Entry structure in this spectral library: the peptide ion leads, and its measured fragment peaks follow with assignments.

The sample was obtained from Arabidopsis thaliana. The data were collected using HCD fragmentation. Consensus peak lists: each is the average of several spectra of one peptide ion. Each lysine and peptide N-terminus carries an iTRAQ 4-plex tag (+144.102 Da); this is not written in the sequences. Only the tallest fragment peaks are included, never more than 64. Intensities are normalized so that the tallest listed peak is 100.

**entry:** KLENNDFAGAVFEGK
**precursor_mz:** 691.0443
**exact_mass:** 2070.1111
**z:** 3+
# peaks
101.0861: 3%
110.0697: 6%
136.0739: 4%
145.1067: 17% tag ion
158.0896: 2%
159.0890: 3%
163.1164: 5%
175.1162: 5%
195.1563: 5%
200.1003: 2% int. AGA
209.1534: 5% b1++
219.1095: 2% int. FA
219.1462: 4%
228.1305: 2% int. GAV
228.1797: 4%
249.1199: 3%
251.6964: 3%
262.1473: 8%
265.6948: 3% b2++
276.1306: 2% int. FAG
280.1747: 2%
291.2107: 18% y1+
301.1937: 2%
308.1676: 3%
316.2183: 4%
330.2153: 11% b3++
348.2313: 47% y2+
373.2382: 3%
378.7239: 3% b4-NH3++
387.2360: 12% b4++
417.3001: 3% b1+
421.7453: 3%
430.2592: 6%
435.7442: 5% b5-NH3++
443.7610: 2%
444.2566: 25% b5++
444.5845: 24%
452.7679: 3%
459.2612: 10% y3-H2O+
465.7801: 2%
477.2722: 14% y3+
492.7618: 6% b6-H2O++
493.2564: 18% b6-NH3++
501.2684: 6%
501.7694: 100% b6++
552.2997: 3%
552.7966: 4%
561.3036: 4%
566.7913: 2% b7-NH3++
575.3028: 9% b7++
588.3168: 3%
610.8192: 4% b8++
624.3385: 20% y4+
639.3322: 5% b9++
659.4244: 4% b3+
723.4050: 5% y5+
773.4650: 4% b4+
851.4618: 4% y7+
858.4302: 4%
887.5067: 3% b5+
922.5012: 2% y8+
1002.5337: 6% b6+
1633.5519: 3%
1903.1624: 27%
P(correct): 99%

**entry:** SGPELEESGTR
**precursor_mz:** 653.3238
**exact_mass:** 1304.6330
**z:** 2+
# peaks
101.0876: 11%
145.1087: 76% tag ion
155.0811: 10% int. GP
158.0924: 32% y1-NH3+
175.1188: 63% y1+
199.1078: 11% int. PE-CO
204.1463: 56% a1+
227.1026: 33% int. PE
232.1414: 51% b1+
243.1341: 9% int. EL
259.1408: 13% y2-NH3+
284.1237: 19% int. GPE
289.1638: 11% b2+
316.1620: 12% y3-NH3+
328.1099: 5%
333.1871: 10% y3+
340.1862: 16% int. PEL
353.1457: 8%
385.1831: 9%
391.1571: 13%
403.1932: 12% y4-NH3+
420.2203: 99% y4+
487.2616: 22% a4+
515.2584: 56% b4+
531.2534: 7% y5-H2O+
549.2623: 42% y5+
600.3501: 12% a5+
628.3430: 24% b5+
660.2993: 7% y6-H2O+
678.3057: 22% y6+
757.3880: 20% b6+
791.3899: 46% y7+
920.4287: 11% y8+
1017.4871: 21% y9+
1074.5074: 43% y10+
1143.5363: 12%
1161.5374: 100%
P(correct): 99%

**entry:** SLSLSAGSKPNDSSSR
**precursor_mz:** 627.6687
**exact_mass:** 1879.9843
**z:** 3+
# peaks
101.0871: 7%
110.0706: 6%
143.1047: 7%
145.1063: 29% tag ion
145.1152: 19%
158.0913: 13% y1-NH3+
173.1273: 45% int. LS-CO
175.1178: 36% y1+
201.1217: 25% int. LS
204.1446: 12% a1+
214.1261: 8%
228.1816: 15%
232.1389: 33% b1+
245.1227: 9% y2-NH3+
270.1425: 17% int. SLS-H2O
288.1531: 12% int. SLS
291.2132: 21%
301.1961: 12%
327.1302: 9% int. PND
345.2232: 13% b2+
348.2451: 6%
404.2587: 8% a3+
414.2446: 41% b3-H2O+
418.2003: 8% y4-H2O+
432.2543: 14% b3+
436.2124: 100% y4+
444.3033: 6%
445.7792: 16%
527.3286: 15% b4-H2O+
545.3148: 6%
575.3197: 7%
577.5173: 8%
589.7919: 6% y10++
614.3497: 10%
625.3107: 11% y11++
636.0443: 7%
665.2881: 7%
668.8285: 12% y12++
680.9428: 7%
684.9429: 6%
685.1008: 6%
688.9541: 12%
697.1304: 11%
705.4314: 15%
713.8856: 7%
762.3325: 66% y7+
769.3730: 7%
1178.5868: 7% y10+
1336.7181: 7%
1537.5896: 6%
1542.7079: 7%
1570.0123: 10%
1634.0470: 6%
1650.2856: 6%
1752.0583: 7%
1752.4479: 9%
1768.2091: 17%
1768.7936: 18%
1776.7485: 9%
1792.6897: 9%
1793.5261: 11%
1822.9401: 6%
1830.0667: 6%
1836.0759: 6%
P(correct): 99%

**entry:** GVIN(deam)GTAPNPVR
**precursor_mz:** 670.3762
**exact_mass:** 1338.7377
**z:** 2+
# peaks
145.1090: 8% tag ion
157.1086: 1% y1-H2O+
158.0919: 4% y1-NH3+
167.0812: 2%
169.1332: 11% int. PV-CO
174.1351: 27% a1+
175.1188: 25% y1+
184.1085: 3% int. PN-CO
195.0765: 2%
197.1280: 9% int. PV
202.1305: 100% b1+
212.1027: 18% int. PN
214.1557: 3%
255.1453: 3%
256.0924: 2%
257.1607: 3% y2-NH3+
273.2043: 73% a2+
291.2139: 4%
294.1435: 1%
300.2147: 7%
301.1994: 88% b2+
309.1557: 3% int. PNP
311.1695: 2% int. NPV
311.2070: 4%
327.1286: 3%
353.2300: 1% y3-H2O+
354.2133: 25% y3-NH3+
355.2210: 3% y3-NH3+ isotope
371.2393: 10% y3+
386.2885: 17% a3+
387.2966: 2% a3+ isotope
391.1953: 2%
408.2223: 3% int. PNPV
414.2831: 18% b3+
425.2463: 2%
432.2946: 2%
444.5413: 1%
451.2352: 1%
468.2561: 7% y4-NH3+
522.3058: 1%
529.3105: 18% b4+
548.2837: 2%
565.3086: 8% y5-NH3+
582.3341: 11% y5+
586.3292: 3% b5+
636.3456: 2% y6-NH3+
653.3702: 4% y6+
687.3835: 2% b6+
740.4026: 1% b7-H2O+
754.4175: 3% y7+
758.4187: 4% b7+
767.4118: 5%
793.4365: 2% y8-H2O+
794.4193: 4% y8-NH3+
811.4396: 54% y8+
837.4232: 2%
880.4555: 2%
908.4551: 3% y9-H2O+
909.4448: 5% y9-NH3+
926.4681: 26% y9+
969.5088: 1% b9+
1039.5480: 6% y10+
1138.6246: 2% y11+
1195.6464: 5%
P(correct): 99%